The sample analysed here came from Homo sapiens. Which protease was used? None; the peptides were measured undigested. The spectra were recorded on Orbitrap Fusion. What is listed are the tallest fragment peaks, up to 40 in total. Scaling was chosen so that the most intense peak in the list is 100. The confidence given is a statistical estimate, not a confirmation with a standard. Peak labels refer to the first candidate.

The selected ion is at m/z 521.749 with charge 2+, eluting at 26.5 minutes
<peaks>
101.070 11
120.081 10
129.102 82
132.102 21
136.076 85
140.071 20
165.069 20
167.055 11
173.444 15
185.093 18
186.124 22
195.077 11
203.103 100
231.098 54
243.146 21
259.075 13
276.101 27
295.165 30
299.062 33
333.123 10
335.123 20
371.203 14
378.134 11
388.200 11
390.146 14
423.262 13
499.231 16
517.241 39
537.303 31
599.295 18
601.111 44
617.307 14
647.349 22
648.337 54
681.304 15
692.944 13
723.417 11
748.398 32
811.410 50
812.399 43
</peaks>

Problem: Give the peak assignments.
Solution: 101.070 [imm(Q)]; 132.102 [y1]; 136.076 [imm(Y)]; 186.124 [int. GK]; 203.103 [a2]; 231.098 [b2]; 243.146 [int. GGK]; 276.101 [int. M(ox)Q]; 295.165 [y2]; 333.123 [int. M(ox)QG]; 371.203 [int. QGGK]; 378.134 [b3]; 390.146 [int. M(ox)QGG]; 423.262 [y3]; 537.303 [y5]; 648.337 [y6-17]; 748.398 [y7-64]; 812.399 [y7]

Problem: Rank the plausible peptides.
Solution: TEM(ox)QGGKYL (prob. 99%)